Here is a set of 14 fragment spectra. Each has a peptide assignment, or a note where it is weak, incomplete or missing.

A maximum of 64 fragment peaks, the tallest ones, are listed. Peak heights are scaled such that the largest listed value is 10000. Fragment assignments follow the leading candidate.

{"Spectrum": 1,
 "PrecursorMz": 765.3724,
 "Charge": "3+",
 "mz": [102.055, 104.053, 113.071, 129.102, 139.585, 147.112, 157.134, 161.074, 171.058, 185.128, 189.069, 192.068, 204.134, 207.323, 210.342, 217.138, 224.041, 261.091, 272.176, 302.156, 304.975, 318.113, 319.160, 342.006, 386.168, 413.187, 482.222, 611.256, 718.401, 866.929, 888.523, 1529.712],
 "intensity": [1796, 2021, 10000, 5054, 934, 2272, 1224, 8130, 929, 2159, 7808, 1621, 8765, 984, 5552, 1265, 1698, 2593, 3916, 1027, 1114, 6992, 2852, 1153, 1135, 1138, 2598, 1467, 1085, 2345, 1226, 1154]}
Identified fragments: 102.055 is immonium E, 104.053 is immonium M, 129.102 is y1-H2O, 147.112 is y1, 161.074 is a2, 171.058 is b2-H2O, 189.069 is b2, 204.134 is y2, 261.091 is internal-ME, 318.113 is b3, 319.160 is y3, 482.222 is y4, 611.256 is y5, 866.929 is y15 2+
Leading candidate: GMEMLPSLRPTEVEIEYDGK (90%)
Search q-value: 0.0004
Protein match: Diacylglycerol kinase (dagK, O31502)
Measured neutral mass: 2293.095 Da

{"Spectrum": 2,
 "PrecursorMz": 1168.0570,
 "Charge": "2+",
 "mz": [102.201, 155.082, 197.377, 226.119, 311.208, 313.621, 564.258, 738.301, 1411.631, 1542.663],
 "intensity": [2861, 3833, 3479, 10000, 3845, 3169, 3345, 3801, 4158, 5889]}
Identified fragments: 226.119 is internal-PGA, 564.258 is y5, 738.301 is y6, 1411.631 is y12, 1542.663 is y13
Leading candidate: AIPGALNGVMFNQGQVC[+71.0371]C[+71.0371]AGSR (60%)
Measured neutral mass: 2334.099 Da

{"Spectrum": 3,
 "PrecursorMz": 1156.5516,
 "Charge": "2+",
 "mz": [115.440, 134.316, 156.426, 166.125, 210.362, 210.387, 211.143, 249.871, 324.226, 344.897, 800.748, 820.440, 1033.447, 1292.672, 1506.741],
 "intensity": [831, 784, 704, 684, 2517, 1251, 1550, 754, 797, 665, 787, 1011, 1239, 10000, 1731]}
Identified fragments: 820.440 is y8, 1292.672 is y12, 1506.741 is y14
Leading candidate: MDSTSANVDVPDFLSSLTGDIK (60%)
Measured neutral mass: 2311.089 Da

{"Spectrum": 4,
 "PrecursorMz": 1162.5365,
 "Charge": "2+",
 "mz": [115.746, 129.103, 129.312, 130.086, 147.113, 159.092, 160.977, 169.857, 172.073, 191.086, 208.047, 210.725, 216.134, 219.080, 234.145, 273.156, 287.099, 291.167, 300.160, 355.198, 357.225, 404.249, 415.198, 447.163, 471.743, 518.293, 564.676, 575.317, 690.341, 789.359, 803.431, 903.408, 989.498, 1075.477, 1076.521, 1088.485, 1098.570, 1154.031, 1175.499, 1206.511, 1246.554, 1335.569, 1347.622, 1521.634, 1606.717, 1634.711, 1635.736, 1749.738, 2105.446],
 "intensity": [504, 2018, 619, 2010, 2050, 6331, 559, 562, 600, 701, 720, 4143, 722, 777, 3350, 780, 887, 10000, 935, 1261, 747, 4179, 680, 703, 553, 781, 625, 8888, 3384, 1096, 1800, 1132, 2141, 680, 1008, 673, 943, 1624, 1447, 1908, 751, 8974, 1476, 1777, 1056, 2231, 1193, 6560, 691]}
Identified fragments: 129.103 is y1-H2O, 130.086 is y1-NH3, 147.113 is y1, 159.092 is immonium W, 172.073 is internal-GN, 216.134 is y2-H2O, 234.145 is y2, 273.156 is y3-H2O, 287.099 is internal-DGN, 291.167 is y3, 357.225 is b3, 404.249 is y4, 415.198 is internal-WID, 518.293 is y5, 575.317 is y6, 690.341 is y7, 789.359 is b6, 803.431 is y8, 903.408 is b7, 989.498 is y9, 1075.477 is b9, 1154.031 is parent-NH3 2+, 1206.511 is b10, 1335.569 is b11, 1521.634 is b12, 1634.711 is b13, 1749.738 is b14
Leading candidate: RTVC[+71.0371]EENATMEWIDGNIGSK (90%)
Protein match: Iron-sulfur cluster assembly protein SufB (sufB, O32162)
Measured neutral mass: 2323.058 Da

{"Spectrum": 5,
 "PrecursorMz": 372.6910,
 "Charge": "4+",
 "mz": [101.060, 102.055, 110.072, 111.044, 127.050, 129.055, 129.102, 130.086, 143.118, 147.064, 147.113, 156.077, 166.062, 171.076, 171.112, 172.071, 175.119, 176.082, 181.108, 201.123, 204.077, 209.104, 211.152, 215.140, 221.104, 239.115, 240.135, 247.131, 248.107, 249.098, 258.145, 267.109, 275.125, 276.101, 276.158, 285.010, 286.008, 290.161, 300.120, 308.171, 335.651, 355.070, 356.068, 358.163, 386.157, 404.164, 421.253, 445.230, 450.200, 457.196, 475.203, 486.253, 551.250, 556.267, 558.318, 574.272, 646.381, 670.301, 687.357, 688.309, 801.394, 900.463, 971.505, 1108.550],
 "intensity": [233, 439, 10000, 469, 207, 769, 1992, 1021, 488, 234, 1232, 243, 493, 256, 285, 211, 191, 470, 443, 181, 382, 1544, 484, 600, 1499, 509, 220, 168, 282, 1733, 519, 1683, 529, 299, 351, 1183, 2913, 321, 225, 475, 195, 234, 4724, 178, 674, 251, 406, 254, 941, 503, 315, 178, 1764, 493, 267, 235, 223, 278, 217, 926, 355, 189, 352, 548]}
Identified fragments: 102.055 is immonium E, 110.072 is immonium H, 129.102 is y1-H2O, 130.086 is y1-NH3, 147.113 is y1, 215.140 is a2, 258.145 is y2-H2O, 276.158 is y2, 308.171 is internal-HAV, 335.651 is y5-H2O 2+, 421.253 is internal-HAVL, 445.230 is internal-HHAV, 450.200 is y3, 475.203 is internal-EHHA, 486.253 is y8 2+, 551.250 is y4, 670.301 is y5-H2O, 687.357 is b6, 688.309 is y5, 801.394 is y6, 900.463 is y7, 971.505 is y8, 1108.550 is y9
Leading candidate: IEHHAVLHTC[+71.0371]EK (90%)
Protein match: Putative cysteine desulfurase IscS 1 (iscS1, O34599)
Measured neutral mass: 1486.735 Da

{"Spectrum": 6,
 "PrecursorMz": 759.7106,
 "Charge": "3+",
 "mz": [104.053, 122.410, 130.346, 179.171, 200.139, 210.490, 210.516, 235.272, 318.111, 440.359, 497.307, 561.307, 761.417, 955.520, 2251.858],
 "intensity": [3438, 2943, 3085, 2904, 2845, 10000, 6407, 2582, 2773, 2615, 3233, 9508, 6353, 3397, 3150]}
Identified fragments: 104.053 is immonium M, 200.139 is y2-H2O, 318.111 is b3, 497.307 is y5-CH4SO, 561.307 is y5, 761.417 is y7
Leading candidate: MADPTIVEEVM(ox)NAVSIPVM(ox)AK (60%)
Measured neutral mass: 2276.110 Da

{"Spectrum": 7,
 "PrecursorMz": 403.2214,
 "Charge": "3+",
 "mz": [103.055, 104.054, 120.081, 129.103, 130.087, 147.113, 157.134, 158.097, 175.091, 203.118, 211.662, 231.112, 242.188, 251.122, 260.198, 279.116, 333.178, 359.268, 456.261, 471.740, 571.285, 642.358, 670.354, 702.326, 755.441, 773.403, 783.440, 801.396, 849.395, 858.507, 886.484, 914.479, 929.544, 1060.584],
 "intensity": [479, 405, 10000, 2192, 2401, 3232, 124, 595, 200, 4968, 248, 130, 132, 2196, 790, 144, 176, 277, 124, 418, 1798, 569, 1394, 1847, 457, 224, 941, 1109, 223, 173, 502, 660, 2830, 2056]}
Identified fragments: 104.054 is immonium M, 120.081 is immonium F, 129.103 is y1-H2O, 130.087 is y1-NH3, 147.113 is y1, 242.188 is y2-H2O, 251.122 is a2, 260.198 is y2, 279.116 is b2, 359.268 is y3, 456.261 is internal-ALRD, 849.395 is b7, 858.507 is y7, 929.544 is y8, 1060.584 is y9
Leading candidate: FMALRDDVLK (99%)
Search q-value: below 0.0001
Protein match: Isoleucine--tRNA ligase (ileS, Q45477)
Measured neutral mass: 1206.642 Da

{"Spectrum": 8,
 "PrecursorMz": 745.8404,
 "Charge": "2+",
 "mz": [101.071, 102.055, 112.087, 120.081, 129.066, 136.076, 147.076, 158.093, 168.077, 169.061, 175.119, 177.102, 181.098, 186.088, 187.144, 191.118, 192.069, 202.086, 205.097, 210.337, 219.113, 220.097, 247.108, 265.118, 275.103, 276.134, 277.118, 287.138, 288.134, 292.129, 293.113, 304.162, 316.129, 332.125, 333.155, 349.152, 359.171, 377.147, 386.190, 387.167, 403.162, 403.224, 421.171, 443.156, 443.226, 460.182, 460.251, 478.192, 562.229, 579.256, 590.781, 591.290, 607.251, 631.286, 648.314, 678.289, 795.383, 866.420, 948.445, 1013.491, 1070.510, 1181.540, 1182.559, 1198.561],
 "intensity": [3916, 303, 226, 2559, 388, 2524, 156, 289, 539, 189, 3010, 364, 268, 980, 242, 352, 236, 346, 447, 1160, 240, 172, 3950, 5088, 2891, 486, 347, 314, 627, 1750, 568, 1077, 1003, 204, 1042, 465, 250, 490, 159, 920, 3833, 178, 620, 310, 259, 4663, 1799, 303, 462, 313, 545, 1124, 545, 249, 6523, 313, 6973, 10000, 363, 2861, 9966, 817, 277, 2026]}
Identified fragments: 101.071 is immonium Q, 102.055 is a1, 112.087 is immonium R-NH3, 120.081 is immonium F, 136.076 is immonium Y, 158.093 is y1-NH3, 175.119 is y1, 177.102 is internal-GF-CO, 186.088 is internal-QG, 191.118 is internal-FA-CO, 205.097 is internal-GF, 219.113 is internal-FA, 265.118 is a2, 275.103 is b2-H2O, 276.134 is internal-GFA, 287.138 is y2-NH3, 292.129 is internal-YQ, 293.113 is b2, 304.162 is y2, 333.155 is internal-QGF, 349.152 is internal-YQG, 403.162 is b3-H2O, 421.171 is b3, 443.226 is y4-NH3, 460.182 is b4-H2O, 460.251 is y4, 478.192 is b4, 590.781 is y11-H2O 2+, 591.290 is y5, 607.251 is b5-H2O, 631.286 is y6-NH3, 648.314 is y6, 678.289 is b6-H2O, 795.383 is y7, 866.420 is y8, 1013.491 is y9, 1070.510 is y10, 1181.540 is y11-NH3, 1198.561 is y11
Leading candidate: EYQGFAFGMGVER (99%)
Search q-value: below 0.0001
Protein match: Phenylalanine--tRNA ligase alpha subunit (pheS, P17921)
Measured neutral mass: 1489.666 Da

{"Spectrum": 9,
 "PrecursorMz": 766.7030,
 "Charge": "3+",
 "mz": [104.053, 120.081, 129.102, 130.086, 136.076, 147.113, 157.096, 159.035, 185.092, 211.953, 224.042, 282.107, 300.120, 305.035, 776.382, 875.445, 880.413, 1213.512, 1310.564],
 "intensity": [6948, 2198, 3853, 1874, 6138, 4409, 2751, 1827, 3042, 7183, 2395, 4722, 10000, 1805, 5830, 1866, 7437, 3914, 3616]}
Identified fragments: 104.053 is immonium M, 120.081 is immonium F, 129.102 is y1-H2O, 130.086 is y1-NH3, 136.076 is immonium Y, 147.113 is y1, 157.096 is a2, 185.092 is b2, 282.107 is internal-PSD-H2O, 300.120 is internal-PSD, 776.382 is b7, 875.445 is b8, 880.413 is y8, 1213.512 is y11, 1310.564 is y12
Leading candidate: SPFTTIEVLPSDMGGNYDNLK (90%)
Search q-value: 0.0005
Protein match: Lipoyl synthase (lipA, O32129)
Measured neutral mass: 2297.087 Da

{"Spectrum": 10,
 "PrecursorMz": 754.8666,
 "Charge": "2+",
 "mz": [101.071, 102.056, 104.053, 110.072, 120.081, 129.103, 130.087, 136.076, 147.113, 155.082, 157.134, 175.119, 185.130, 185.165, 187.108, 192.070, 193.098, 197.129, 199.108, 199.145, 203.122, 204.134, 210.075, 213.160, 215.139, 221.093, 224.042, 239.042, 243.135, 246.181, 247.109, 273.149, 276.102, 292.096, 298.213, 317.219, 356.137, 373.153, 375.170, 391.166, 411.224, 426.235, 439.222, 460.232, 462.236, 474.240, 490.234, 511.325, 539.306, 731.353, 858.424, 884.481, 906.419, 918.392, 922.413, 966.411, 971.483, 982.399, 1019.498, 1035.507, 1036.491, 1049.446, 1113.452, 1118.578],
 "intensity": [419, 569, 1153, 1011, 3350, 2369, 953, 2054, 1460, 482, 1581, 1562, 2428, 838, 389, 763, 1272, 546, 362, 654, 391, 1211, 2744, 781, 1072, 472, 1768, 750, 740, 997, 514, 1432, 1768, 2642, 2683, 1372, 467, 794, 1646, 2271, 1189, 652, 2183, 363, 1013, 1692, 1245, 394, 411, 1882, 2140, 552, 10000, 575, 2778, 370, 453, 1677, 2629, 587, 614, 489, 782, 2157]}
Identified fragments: 102.056 is immonium E, 104.053 is immonium M, 175.119 is y1, 292.096 is b3, 373.153 is b4-H2O, 391.166 is b4, 426.235 is b5-CH4SO, 462.236 is a5, 490.234 is b5, 906.419 is y7, 1019.498 is y8, 1118.578 is y9
Leading candidate: SGM[+15.9949]VVIPC[+71.0371]SEMLR (90%)
Protein match: Uncharacterized acyl--CoA ligase YtcI (ytcI, C0SPB0)
Measured neutral mass: 1507.719 Da

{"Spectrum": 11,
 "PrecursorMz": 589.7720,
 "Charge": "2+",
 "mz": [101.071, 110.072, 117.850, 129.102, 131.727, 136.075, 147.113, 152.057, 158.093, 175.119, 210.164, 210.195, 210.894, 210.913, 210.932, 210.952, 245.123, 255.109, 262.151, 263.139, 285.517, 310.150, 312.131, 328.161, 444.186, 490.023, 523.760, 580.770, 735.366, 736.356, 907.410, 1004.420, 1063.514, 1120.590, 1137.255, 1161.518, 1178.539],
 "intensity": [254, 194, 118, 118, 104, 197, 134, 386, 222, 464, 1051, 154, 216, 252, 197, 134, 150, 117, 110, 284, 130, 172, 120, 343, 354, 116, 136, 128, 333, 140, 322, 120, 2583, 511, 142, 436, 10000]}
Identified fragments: 158.093 is y1-NH3, 175.119 is y1, 245.123 is y2-NH3, 255.109 is b2-NH3, 262.151 is y2, 312.131 is b3-NH3, 444.186 is b4, 580.770 is parent-H2O 2+, 735.366 is y5, 907.410 is y7, 1004.420 is b8, 1063.514 is y8, 1178.539 is parent
Leading candidate: DRGDWC[+71.0371]ISR (90%)
Protein match: Isoleucine--tRNA ligase (ileS, Q45477)
Measured neutral mass: 1177.529 Da

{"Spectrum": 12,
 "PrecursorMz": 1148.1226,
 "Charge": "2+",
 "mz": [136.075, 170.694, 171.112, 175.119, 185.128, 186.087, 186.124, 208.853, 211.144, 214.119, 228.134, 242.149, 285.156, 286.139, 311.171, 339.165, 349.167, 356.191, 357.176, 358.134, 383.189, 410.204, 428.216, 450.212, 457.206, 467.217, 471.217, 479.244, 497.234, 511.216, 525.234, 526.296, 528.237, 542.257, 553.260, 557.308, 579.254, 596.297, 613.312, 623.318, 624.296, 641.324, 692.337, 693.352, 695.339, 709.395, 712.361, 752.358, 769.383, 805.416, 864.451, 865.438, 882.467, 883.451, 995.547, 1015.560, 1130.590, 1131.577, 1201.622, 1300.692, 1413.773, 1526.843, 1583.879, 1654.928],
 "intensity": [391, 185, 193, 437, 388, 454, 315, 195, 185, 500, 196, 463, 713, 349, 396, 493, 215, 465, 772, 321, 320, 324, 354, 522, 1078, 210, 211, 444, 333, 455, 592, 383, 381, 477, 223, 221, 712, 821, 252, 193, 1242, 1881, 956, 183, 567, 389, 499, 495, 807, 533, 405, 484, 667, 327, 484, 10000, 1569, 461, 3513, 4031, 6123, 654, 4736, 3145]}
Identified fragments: 171.112 is internal-LG, 175.119 is y1, 185.128 is b2, 186.087 is internal-AN, 186.124 is internal-NV-CO, 211.144 is internal-PL, 214.119 is internal-NV, 228.134 is internal-VAG, 242.149 is b3, 285.156 is internal-ANV, 286.139 is internal-LGD, 339.165 is b4-H2O, 349.167 is y2, 356.191 is internal-ANVA, 357.176 is b4, 358.134 is internal-GDAN, 383.189 is internal-VADP, 410.204 is b5-H2O, 428.216 is b5, 450.212 is y3, 525.234 is b6-NH3, 542.257 is b6, 579.254 is y4, 623.318 is b7-H2O, 624.296 is b7-NH3, 641.324 is b7, 692.337 is y5, 695.339 is b8-NH3, 712.361 is b8, 752.358 is b9-NH3, 769.383 is b9, 805.416 is y6, 864.451 is b10-H2O, 865.438 is b10-NH3, 882.467 is b10, 995.547 is b11, 1015.560 is y8, 1130.590 is y9, 1201.622 is y10, 1300.692 is y11, 1413.773 is y12, 1583.879 is y14, 1654.928 is y15
Leading candidate: ALGDANVAGIIVADPLIIETC[+71.0371]R (90%)
Protein match: tRNA hydroxylation protein P1 (trhP1, O32034)
Measured neutral mass: 2294.231 Da

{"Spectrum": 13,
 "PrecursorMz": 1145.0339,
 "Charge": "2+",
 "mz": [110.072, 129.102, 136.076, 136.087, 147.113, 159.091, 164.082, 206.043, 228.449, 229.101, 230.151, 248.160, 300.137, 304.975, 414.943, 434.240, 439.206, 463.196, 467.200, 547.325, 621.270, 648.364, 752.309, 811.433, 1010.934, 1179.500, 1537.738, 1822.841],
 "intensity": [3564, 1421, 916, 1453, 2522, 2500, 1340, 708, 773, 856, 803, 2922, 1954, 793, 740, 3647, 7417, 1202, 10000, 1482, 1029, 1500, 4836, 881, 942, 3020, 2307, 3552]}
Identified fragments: 110.072 is immonium H, 129.102 is y1-H2O, 136.076 is immonium Y, 147.113 is y1, 159.091 is immonium W, 229.101 is internal-MP, 230.151 is y2-H2O, 248.160 is y2, 300.137 is internal-APM, 434.240 is y3, 439.206 is a5, 467.200 is b5, 547.325 is y4, 621.270 is b7, 648.364 is y5, 752.309 is b8, 811.433 is y6, 1179.500 is b13, 1537.738 is y14, 1822.841 is y17
Leading candidate: ANSGHPGMPMGAAPMAYTLWTK (90%)
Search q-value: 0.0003
Protein match: Transketolase (tkt, P45694)
Measured neutral mass: 2288.053 Da

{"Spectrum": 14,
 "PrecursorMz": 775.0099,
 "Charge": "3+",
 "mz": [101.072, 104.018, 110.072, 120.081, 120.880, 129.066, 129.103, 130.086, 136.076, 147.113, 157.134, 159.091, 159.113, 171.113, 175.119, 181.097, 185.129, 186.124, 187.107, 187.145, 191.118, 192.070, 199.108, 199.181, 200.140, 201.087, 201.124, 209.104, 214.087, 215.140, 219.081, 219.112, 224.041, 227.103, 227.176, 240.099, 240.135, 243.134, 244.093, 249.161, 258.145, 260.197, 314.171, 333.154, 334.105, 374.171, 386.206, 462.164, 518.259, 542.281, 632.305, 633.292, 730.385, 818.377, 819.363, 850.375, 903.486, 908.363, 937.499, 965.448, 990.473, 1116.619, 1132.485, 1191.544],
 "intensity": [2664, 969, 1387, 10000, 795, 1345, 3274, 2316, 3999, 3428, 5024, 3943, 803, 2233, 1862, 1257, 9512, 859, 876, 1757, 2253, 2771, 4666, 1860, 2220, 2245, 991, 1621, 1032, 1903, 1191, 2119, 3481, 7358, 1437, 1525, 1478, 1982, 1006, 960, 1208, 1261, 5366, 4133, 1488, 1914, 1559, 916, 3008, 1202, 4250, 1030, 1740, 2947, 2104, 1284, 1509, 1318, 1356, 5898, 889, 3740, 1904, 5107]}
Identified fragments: 101.072 is immonium Q, 120.081 is immonium F, 129.103 is y1-H2O, 130.086 is y1-NH3, 147.113 is y1, 157.134 is a2, 159.091 is immonium W, 185.129 is b2, 199.108 is internal-PE-CO, 201.087 is internal-AE, 215.140 is internal-EL-CO, 219.081 is internal-M(ox)A, 227.103 is internal-PE, 243.134 is internal-EL, 244.093 is internal-DQ, 258.145 is y2-NH3, 314.171 is b3, 334.105 is internal-M(ox)AD, 374.171 is internal-PEF, 386.206 is y3-NH3, 462.164 is internal-QM(ox)AD, 518.259 is y4, 542.281 is b5, 632.305 is y5, 818.377 is y6, 965.448 is y7, 1132.485 is b10, 1191.544 is y9
Leading candidate: IAELDEQM(ox)ADPEFWNDQQK (99%)
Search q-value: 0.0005
Protein match: Peptide chain release factor 2 (prfB, P28367)
Measured neutral mass: 2322.008 Da

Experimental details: The sample is from Bacillus subtilis subsp. subtilis str. 168. Digestion was done with trypsin. The mass spectrometer was Q Exactive.